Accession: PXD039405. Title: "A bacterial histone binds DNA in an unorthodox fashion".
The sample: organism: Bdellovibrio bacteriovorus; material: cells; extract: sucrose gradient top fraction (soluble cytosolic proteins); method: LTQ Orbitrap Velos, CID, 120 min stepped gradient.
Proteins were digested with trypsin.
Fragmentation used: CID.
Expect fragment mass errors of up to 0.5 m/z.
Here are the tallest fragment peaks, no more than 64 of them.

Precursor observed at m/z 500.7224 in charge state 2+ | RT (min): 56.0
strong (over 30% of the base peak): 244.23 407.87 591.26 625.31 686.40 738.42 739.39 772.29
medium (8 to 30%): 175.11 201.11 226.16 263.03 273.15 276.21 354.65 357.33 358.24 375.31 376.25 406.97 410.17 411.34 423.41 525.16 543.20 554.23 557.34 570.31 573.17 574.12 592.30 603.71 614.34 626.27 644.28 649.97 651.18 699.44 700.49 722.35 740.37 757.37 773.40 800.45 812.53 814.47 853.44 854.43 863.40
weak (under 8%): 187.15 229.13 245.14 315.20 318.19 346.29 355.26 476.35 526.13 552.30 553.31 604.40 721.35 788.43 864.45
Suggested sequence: M[+15.9949]DFDTVTR
Assignment confidence: 99%
PTMs: oxidation on M1
Molecular formula: C41H65N11O16S
Monoisotopic mass: 999.4331 Da
Intensity explained: 28%
Bond coverage: 7 of 7
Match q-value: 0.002
Neutral mass: 999.430 Da
Interpreted peaks: 175.11 is y1 | 263.03 is b2 | 276.21 is y2 | 375.31 is y3 | 410.17 is b3 | 476.35 is y4 | 525.16 is b4 | 526.13 is b4 isotope | 591.26 is y5 | 592.30 is y5 isotope | 721.35 is y6-NH3 | 738.42 is y6 | 853.44 is y7